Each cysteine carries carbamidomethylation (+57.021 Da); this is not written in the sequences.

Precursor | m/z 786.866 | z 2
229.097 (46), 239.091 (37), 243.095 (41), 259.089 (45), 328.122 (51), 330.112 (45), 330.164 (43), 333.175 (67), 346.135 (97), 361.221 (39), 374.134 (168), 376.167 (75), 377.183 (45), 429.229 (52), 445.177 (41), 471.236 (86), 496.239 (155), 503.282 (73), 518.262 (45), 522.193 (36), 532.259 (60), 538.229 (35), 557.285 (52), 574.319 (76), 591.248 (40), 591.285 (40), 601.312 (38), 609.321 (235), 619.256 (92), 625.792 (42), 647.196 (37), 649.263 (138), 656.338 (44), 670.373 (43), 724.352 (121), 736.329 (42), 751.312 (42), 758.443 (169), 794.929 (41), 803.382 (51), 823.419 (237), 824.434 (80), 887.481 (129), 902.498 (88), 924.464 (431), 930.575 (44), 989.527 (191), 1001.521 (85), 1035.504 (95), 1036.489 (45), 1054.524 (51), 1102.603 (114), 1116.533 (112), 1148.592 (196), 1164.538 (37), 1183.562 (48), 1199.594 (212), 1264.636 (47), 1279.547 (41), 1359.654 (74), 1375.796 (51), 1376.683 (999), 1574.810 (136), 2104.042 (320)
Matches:
1. [+26.0157]-TDMFQTVDLYEGK, 85%
2. anything else, 15%
Theoretical neutral mass: 1571.7178 Da
Share of listed intensity explained: 30%
Protein match: Transgelin (Tagln, P37804)
Organism: Mus musculus
Observed mass: 1571.717 Da
Assignments:
243.095,b2
333.175,y3
374.134,b3
377.183,int(FQT)
496.239,y4
591.285,y10-H2O^2+
609.321,y5
649.263,b5
724.352,y6
823.419,y7
924.464,y8
1035.504,y9-NH3
1199.594,y10

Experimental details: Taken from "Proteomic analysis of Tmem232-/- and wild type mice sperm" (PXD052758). The sample originates from Mus musculus. Sample conditions: material: sperm from caudal epididymis; time: 8 weeks old; multiplexed genotypes: Tmem232 knockout and wild type. The protease used was trypsin. The instrument was timsTOF Pro. Fragment m/z values are singly charged equivalents where a charge could be assigned, and as recorded otherwise.